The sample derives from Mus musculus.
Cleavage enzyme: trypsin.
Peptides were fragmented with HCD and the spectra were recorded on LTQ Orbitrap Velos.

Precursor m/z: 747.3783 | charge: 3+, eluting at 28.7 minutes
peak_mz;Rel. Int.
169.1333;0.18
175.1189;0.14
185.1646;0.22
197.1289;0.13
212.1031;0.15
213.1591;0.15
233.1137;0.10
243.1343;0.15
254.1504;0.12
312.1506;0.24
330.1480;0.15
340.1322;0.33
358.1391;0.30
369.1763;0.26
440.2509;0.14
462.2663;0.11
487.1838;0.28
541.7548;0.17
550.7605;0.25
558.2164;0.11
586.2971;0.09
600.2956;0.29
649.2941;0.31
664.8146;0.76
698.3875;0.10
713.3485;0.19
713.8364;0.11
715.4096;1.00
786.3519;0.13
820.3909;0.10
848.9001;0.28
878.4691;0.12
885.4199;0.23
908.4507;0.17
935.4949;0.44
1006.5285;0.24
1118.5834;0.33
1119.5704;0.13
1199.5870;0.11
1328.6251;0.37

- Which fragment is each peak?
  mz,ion
233.1137,y2 +VD
649.2941,b5
786.3519,b6 +H
885.4199,b7 +V
550.7605,b9²⁺ +SQ
1199.5870,b10 +V
600.2956,b10²⁺
1328.6251,b11 +E
664.8146,b11²⁺
713.3485,b12²⁺ +P
820.3909,b14²⁺ +VD
848.9001,b15²⁺ +G
541.7548,b9-H2O²⁺
369.1763,PVDG internal

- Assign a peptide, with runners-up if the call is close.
  RDYVDHVSQVEPVDGVVLVD
Reliability: 0.99

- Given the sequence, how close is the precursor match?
  The calculated m/z equals 747.3780; accordingly, the error equals +0.4 ppm.